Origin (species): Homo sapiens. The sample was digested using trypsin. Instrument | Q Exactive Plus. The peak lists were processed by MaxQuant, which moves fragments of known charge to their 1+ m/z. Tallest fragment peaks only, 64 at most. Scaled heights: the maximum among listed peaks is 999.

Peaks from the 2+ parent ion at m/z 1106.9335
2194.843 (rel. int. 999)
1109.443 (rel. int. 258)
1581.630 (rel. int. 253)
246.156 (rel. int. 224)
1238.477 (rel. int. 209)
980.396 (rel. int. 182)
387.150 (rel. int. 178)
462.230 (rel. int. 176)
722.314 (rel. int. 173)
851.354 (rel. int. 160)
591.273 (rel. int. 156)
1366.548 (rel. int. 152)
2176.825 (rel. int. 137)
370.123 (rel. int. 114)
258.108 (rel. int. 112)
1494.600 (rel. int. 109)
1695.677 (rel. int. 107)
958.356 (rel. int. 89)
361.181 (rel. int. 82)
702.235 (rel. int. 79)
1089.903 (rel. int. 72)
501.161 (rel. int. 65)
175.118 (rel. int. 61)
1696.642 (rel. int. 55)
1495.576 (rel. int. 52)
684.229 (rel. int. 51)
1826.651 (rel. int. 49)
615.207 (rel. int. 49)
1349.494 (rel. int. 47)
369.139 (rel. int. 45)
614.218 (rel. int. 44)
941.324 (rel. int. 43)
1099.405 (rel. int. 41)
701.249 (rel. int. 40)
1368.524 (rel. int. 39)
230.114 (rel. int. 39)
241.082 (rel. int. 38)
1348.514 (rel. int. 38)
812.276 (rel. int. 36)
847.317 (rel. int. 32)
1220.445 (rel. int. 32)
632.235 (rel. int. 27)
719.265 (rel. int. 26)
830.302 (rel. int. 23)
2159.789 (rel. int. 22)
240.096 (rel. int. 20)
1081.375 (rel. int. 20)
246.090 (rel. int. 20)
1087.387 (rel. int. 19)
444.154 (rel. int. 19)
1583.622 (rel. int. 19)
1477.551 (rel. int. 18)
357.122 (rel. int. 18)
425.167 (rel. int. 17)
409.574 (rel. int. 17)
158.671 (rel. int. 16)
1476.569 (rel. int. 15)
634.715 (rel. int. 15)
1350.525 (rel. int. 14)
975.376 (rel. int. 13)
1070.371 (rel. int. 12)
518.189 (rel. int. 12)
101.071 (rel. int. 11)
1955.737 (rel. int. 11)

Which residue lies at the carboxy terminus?
Residue: arginine (R).

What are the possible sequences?
QEEMNSQQEEEEMETDAR
Confidence: high

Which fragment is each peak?
1109.443 (y9), 1581.630 (y13), 246.156 (y2), 1238.477 (y10), 980.396 (y8), 387.150 (b3), 462.230 (y4), 722.314 (y6), 851.354 (y7), 591.273 (y5), 1366.548 (y11), 370.123 (b3-NH3), 258.108 (b2), 1494.600 (y12), 1695.677 (y14), 958.356 (b8-NH3), 361.181 (y3), 702.235 (b6-NH3), 501.161 (b4-NH3), 175.118 (y1), 615.207 (b5-NH3), 369.139 (b3-H2O), 614.218 (b5-H2O), 701.249 (b6-H2O), 230.114 (a2), 241.082 (b2-NH3), 1348.514 (y11-H2O), 847.317 (b7), 632.235 (b5), 719.265 (b6), 830.302 (b7-NH3), 240.096 (b2-H2O), 246.090 (internal-MN), 1087.387 (b9-NH3), 1476.569 (y12-H2O), 975.376 (b8), 518.189 (b4), 101.071 (a1), 1955.737 (y16)

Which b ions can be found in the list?
b2, b3, b4, b5, b6, b7 and b8.

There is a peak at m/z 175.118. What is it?
The peak at m/z 175.118 belongs to y1, i.e. the last residue (R), charge 1+.

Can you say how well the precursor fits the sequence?
The calculated m/z comes out at 1106.9339, for an error of -0.3 ppm.